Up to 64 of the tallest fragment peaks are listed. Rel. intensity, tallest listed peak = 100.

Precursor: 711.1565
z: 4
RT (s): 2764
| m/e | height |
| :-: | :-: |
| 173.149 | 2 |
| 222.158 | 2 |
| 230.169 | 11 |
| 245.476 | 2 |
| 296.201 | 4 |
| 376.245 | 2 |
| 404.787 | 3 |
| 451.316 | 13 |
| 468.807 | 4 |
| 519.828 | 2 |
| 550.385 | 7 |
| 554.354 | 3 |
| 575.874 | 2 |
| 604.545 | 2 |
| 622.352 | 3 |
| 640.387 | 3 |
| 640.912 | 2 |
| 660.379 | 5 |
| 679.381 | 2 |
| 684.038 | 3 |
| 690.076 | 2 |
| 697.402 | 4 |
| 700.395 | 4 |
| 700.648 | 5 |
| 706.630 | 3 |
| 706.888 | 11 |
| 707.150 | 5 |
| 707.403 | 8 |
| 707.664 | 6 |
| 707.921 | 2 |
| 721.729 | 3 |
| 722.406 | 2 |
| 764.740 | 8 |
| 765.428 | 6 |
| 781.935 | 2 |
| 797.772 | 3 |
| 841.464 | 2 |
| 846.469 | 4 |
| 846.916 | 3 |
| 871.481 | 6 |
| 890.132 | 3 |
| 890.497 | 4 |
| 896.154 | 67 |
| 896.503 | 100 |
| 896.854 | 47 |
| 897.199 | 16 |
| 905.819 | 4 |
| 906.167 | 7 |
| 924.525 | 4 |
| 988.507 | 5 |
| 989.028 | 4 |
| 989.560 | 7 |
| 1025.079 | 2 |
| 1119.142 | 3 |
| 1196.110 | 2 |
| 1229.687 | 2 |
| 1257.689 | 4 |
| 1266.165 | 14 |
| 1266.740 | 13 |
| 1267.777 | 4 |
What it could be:
1. (tmtpro)-AK(tmtpro)QTLENERGELANEVK(tmtpro) | 0.99
Mods: a TMTpro tag on the N-terminus, a TMTpro tag on K2 and a TMTpro tag on K17; Calculated mass: 2840.6178 Da; Matched intensity: 18%; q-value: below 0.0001
Annotation: 451.32 is y1; 706.89 is precursor-NH3^4+; 764.74 is b15^3+; 550.39 is y2; 989.56 is b12^2+; 660.38 is y9^2+; 468.81 is b3^2+; 924.53 is b11-NH3^2+; 697.40 is b7^2+; 622.35 is b11^3+; 797.77 is b16^3+; 404.79 is b2^2+; 640.39 is b6^2+; 721.73 is b14^3+; 781.94 is y11^2+; 1025.08 is b13^2+; 376.25 is b1; 575.87 is b5^2+

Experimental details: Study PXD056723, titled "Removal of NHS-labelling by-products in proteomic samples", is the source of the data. The study covers Homo sapiens and Bos taurus. Sample conditions: strain: Expi293; material: cell line tryptic peptides; treatment: Tris quench. Peptides were generated by digestion with trypsin. MS instrument: Orbitrap Ascend | fragmentation: HCD.